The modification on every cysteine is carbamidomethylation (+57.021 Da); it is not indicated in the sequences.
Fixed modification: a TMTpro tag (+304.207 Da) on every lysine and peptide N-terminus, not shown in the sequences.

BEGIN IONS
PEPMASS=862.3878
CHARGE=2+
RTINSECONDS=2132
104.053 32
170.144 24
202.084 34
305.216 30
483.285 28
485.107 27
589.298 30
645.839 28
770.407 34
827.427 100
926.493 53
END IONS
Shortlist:
  NSTYGVNSNDMMS, 90%
PTMs: only the fixed ones; Chemical formula: C63[13C]7H111N17[15N]2O27S2; Calculated monoisotopic mass: 1722.7514 Da; Matched intensity: 67%; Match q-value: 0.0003; From protein: Exportin-7 (Xpo7, Q9EPK7); Location: 1075-1087; Protein's organism: Mus musculus; Order taken from the database: N1-Y4, N7-S13
Peak assignments: {"104.053": "immonium M", "202.084": "int. NS", "305.216": "intact tag", "770.407": "b4", "827.427": "b5", "926.493": "b6"}

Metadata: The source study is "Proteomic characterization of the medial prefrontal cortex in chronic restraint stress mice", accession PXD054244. The material is from Mus musculus. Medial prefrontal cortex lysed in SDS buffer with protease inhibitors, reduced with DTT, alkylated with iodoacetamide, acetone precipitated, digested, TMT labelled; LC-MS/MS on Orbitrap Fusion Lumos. Recorded for this sample: material: medial prefrontal cortex. Protease for the digest: trypsin. MS/MS acquired on Orbitrap Fusion Lumos.